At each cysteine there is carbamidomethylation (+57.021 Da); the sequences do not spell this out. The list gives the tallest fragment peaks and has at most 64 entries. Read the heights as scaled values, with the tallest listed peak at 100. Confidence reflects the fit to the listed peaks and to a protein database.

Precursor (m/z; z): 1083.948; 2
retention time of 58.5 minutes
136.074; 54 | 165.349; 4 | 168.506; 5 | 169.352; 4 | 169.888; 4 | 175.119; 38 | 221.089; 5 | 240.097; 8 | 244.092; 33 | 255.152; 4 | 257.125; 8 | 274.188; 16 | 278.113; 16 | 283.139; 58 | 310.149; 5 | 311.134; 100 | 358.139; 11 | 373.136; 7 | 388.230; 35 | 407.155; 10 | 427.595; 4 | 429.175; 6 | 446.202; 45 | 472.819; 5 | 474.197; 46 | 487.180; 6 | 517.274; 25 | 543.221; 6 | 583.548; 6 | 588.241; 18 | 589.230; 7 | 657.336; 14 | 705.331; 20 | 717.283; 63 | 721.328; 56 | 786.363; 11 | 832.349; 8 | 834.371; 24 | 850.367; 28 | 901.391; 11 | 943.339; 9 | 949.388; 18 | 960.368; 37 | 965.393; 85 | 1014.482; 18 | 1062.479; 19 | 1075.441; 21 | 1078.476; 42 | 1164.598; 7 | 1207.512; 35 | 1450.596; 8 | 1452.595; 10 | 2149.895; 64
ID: (pyro)-QGAAYNENEELDEGM(ox)ENVR, firm, 99%
Formula: C87H131N25O38S
Matched intensity: 76%
Backbone bonds with an ion: 14 of 18
From protein: Cytosol aminopeptidase (loopin-1, Q7K2S9)
Organism: Drosophila melanogaster
Neutral mass: 2165.881 Da
Identified fragments: y1 (175.119), y2 (274.188), y3 (388.230), y4 (517.274), y6 (721.328), y7 (850.367), y8 (965.393), y9 (1078.476), y10 (1207.512), y12 (1450.596), b3 (240.097), b4 (311.134), b5 (474.197), b6 (588.241), b7 (717.283), b9 (960.368), y9-CH4SO (1014.482), b9-NH3 (943.339), a4 (283.139), a5 (446.202), p-NH3++ (1075.441), internal-NE (244.092), internal-YN (278.113), internal-ENE (373.136), internal-YNE (407.155), internal-NENE (487.180), Imm-Y (136.074)

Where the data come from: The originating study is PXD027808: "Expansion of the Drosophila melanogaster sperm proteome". The sample was obtained from Drosophila melanogaster. Sperm in LDS buffer with reducing agent, 1D SDS-PAGE, in-gel trypsin digestion; nano C18 EASY-spray column, 120 min acetonitrile gradient; Q Exactive, data-dependent Top 20 MS/MS. Sample conditions: strain: w1118; material: sperm from seminal vesicles; time: 7 days old; medium: cornmeal medium. Peptides were generated by digestion with trypsin. For these measurements the instrument was Q Exactive.